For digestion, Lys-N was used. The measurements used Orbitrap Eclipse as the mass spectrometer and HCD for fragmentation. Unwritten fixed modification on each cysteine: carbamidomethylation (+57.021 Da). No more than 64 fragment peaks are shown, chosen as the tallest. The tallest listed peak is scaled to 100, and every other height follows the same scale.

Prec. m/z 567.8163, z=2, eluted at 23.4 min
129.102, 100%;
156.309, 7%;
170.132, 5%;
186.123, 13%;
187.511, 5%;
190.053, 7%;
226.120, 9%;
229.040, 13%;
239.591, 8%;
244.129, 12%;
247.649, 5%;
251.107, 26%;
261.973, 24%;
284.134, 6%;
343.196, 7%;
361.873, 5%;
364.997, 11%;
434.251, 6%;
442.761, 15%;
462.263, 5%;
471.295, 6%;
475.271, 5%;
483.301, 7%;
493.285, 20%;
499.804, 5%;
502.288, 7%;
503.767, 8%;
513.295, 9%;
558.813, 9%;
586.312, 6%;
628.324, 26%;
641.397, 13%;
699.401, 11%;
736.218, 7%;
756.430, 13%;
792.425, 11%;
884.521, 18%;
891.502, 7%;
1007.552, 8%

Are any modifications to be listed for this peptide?
Modifications to report: none.

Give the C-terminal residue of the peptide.
Methionine, symbol M.

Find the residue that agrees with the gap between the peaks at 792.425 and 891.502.
A residue mass of 99.068, that of valine (V), matches the observed gap of 99.077.

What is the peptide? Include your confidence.
KDVKDLGKTM, very likely

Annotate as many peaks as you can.
y2 251.107 | b9++ 493.285 | b8 884.521 | b8++ 442.761 | b7 756.430 | b2 244.129 | b6 699.401 | y7 792.425 | b2-H2O 226.120 | prec-H2O++ 558.813 | y9++ 503.767 | y8 891.502 | b3 343.196 | b4 471.295 | b5 586.312 | b8-NH3++ 434.251

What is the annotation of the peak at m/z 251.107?
The signal at m/z 251.107 corresponds to y2, namely the last 2 residues (TM), charge 1+.

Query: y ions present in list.
y2, y7, y8 and y9.

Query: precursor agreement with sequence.
Expected m/z 567.8130; deviation +5.8 ppm.